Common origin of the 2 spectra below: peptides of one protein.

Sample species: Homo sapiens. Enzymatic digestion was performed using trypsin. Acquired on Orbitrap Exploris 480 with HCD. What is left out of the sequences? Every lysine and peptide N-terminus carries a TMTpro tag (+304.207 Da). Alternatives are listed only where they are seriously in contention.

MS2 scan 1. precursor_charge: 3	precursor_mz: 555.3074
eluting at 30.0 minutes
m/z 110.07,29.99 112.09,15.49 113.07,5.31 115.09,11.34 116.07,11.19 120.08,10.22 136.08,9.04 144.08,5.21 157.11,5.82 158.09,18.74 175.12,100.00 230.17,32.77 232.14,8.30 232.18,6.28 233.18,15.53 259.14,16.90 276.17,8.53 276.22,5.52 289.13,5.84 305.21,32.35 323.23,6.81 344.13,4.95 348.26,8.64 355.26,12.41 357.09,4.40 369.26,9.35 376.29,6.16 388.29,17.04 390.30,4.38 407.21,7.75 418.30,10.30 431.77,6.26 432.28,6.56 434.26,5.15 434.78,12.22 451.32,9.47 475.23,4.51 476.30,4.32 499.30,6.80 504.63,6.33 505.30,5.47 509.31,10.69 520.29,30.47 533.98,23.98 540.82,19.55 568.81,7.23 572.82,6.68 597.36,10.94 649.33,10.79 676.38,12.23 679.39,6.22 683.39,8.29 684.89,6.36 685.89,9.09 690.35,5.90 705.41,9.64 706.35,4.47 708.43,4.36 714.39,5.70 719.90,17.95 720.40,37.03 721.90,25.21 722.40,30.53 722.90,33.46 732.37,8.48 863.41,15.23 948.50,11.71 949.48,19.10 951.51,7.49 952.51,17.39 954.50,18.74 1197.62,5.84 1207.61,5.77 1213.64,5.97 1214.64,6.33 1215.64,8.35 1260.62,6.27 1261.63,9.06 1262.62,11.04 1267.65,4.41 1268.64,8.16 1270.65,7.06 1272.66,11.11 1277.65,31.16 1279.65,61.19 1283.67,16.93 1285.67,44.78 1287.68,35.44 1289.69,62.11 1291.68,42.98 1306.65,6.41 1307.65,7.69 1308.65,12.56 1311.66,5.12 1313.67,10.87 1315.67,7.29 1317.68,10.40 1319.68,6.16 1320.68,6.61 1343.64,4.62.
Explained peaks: 175.12 [y1 +R], 276.17 [y2 +T], 407.21 [y3 +M], 520.29 [y4 +I], 649.33 [y5 +E], 369.26 [b1++ +K], 434.78 [b2++ +M], 572.82 [b4++ +M[Oxidation]E], 157.11 [y1-H2O], 158.09 [y1-NH3], 259.14 [y2-NH3], 732.37 [y6-CH4SO], 863.41 [y7-CH4SO], 533.98 [parent-CH4SO+++], 112.09 [immonium R-NH3], 305.21 [whole tag]
Rank 1: KMM[Oxidation]EIMTR 0.95; KM[Oxidation]MEIMTR 0.05

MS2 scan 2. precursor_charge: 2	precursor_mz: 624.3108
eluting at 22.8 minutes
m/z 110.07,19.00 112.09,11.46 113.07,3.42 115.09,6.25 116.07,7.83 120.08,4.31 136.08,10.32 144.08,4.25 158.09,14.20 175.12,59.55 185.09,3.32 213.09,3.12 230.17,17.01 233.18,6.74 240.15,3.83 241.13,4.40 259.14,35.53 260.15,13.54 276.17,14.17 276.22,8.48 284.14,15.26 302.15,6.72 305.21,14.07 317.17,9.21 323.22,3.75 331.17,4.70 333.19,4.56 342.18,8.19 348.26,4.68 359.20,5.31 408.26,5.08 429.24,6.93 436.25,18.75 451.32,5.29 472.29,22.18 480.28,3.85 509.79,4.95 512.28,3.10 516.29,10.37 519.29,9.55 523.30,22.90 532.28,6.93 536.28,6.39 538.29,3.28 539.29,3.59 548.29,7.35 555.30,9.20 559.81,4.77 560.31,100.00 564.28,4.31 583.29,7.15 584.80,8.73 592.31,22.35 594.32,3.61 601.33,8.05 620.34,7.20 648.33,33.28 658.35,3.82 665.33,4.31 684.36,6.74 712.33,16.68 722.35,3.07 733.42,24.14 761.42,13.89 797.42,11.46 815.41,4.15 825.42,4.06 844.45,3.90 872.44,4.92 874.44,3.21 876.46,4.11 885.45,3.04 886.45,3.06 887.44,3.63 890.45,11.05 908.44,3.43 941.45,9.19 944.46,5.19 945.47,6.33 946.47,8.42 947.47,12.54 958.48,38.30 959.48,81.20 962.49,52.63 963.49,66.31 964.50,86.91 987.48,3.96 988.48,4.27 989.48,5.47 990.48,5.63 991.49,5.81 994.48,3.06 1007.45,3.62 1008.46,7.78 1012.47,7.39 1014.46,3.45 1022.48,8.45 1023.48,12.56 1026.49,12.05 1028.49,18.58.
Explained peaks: 175.12 [y1 +R], 276.17 [y2 +T], 536.28 [y4 +IM[Oxidation]], 665.33 [y5 +E], 436.25 [b1 +M], 583.29 [b2 +M[Oxidation]], 712.33 [b3 +E], 825.42 [b4 +I], 158.09 [y1-NH3], 259.14 [y2-NH3], 359.20 [y3-CH4SO], 472.29 [y4-CH4SO], 601.33 [y5-CH4SO], 519.29 [b2-CH4SO], 648.33 [b3-CH4SO], 761.42 [b4-CH4SO], 408.26 [a1], 555.30 [a2], 797.42 [a4], 592.31 [parent-CH4SO++], 112.09 [immonium R-NH3], 305.21 [whole tag]
Rank 1: MM[Oxidation]EIM[Oxidation]TR 0.98

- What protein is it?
  Small ribosomal subunit protein eS1 (RPS3A, P61247).

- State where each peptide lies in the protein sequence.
  KMMEIMTR (167-174), MMEIMTR (168-174).

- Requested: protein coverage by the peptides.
  8/264 residues (3%).